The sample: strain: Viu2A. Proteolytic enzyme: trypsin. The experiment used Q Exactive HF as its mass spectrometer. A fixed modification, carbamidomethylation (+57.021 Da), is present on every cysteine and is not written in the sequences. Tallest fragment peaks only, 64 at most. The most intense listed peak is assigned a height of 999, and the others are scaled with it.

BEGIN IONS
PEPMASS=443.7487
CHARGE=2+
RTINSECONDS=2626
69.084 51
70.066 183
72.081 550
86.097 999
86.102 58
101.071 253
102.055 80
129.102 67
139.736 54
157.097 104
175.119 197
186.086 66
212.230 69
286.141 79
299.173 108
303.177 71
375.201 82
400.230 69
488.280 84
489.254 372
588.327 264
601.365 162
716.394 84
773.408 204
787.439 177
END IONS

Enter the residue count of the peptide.
Residue count: 8.

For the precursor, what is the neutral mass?
Neutral mass: 885.483 Da; formula: (m/z − 1.00728) × 2.

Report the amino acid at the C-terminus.
Arginine (R)

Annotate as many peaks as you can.
175.119 y1 +R; 303.177 y3 +GA; 489.254 y4 +W; 588.327 y5 +V; 716.394 y6 +Q; 773.408 y7 +G; 299.173 b3 +IGQ; 186.086 internal-GQ; 72.081 V immonium; 86.097 L/I immonium; 101.071 Q immonium

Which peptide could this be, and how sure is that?
IGQVWGAR
Match confidence: very strong, 99%
Other possibilities: n/a

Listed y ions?
y1, y3, y4, y5, y6 and y7.

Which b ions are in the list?
b3.

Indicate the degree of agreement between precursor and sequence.
Calc. m/z 443.7483, error +0.9 ppm.

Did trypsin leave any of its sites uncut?
None present.